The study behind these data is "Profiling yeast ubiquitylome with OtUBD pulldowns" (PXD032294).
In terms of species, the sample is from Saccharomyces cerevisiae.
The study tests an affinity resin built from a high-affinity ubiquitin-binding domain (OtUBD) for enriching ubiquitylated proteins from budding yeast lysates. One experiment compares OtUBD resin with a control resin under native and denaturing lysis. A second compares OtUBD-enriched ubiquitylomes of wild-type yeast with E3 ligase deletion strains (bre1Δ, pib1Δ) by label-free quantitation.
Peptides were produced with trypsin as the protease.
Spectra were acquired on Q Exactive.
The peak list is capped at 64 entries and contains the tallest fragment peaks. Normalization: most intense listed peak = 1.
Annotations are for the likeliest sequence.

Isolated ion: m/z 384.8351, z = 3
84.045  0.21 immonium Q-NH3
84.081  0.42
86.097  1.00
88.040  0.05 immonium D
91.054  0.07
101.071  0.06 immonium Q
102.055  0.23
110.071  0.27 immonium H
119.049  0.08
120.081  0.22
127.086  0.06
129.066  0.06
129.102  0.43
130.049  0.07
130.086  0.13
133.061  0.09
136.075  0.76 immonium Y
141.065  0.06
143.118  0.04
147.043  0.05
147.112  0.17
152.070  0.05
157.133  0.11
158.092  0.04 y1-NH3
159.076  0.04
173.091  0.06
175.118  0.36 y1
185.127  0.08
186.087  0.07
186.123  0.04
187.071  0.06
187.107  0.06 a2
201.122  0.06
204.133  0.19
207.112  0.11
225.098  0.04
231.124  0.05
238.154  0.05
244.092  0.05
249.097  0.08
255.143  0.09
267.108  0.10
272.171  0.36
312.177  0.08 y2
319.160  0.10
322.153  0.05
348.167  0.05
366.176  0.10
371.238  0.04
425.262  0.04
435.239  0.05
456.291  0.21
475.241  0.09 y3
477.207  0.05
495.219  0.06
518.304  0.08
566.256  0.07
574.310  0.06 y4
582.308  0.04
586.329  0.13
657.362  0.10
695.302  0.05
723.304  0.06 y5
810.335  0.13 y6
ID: VDQSC(+45.99)VYHR (secure)
Modified residues: methylthio (MMTS) blocking on C5; Chemical formula: C47H73N15O15S2; Theoretical neutral mass: 1151.4852 Da; Matched intensity: 27%; Cleavages seen: 6 of 8; Protein: Glycerol-3-phosphate O-acyltransferase 1 (SCT1, P32784); Protein positions: 228-236; Organism: Saccharomyces cerevisiae; Neutral mass: 1151.483 Da; Order taken from the database: V1-Q3
Likely co-fragmented peptide: EHVEAEALPR, 3+, precursor 384.20. Ions: b2 at 267.108 | y2 at 272.171 | b3 at 366.176 | y4 at 456.291 | b4 at 495.219 | b5 at 566.256